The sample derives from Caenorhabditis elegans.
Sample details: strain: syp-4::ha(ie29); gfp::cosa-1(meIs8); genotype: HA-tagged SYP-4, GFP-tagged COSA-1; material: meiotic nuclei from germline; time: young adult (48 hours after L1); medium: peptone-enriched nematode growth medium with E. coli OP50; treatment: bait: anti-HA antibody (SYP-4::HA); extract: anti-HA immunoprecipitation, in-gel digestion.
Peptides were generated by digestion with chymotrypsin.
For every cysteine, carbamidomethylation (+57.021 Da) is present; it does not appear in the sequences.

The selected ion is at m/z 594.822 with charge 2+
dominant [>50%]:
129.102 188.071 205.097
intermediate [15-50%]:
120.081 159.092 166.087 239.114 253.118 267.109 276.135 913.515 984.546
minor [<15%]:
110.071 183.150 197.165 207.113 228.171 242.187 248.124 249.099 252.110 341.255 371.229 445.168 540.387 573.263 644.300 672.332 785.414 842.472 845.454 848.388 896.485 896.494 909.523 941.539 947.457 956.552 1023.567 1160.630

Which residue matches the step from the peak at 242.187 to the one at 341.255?
Difference 99.068, in line with valine (V) (residue mass 99.068).

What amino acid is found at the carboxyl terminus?
W (tryptophan).

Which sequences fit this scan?
KIVKASNGDAW [near certain]

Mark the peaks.
159.092 = immonium W, 205.097 = y1, 242.187 = b2, 276.135 = y2, 341.255 = b3, 540.387 = b5, 848.388 = y8, 896.485 = b9-NH3, 913.515 = b9, 947.457 = y9, 956.552 = a10, 984.546 = b10

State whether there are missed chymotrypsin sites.
There are none.

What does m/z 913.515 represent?
The m/z 913.515 peak is b9, meaning the first 9 residues (KIVKASNGD), charge 1+.

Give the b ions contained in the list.
b2, b3, b5, b9 and b10.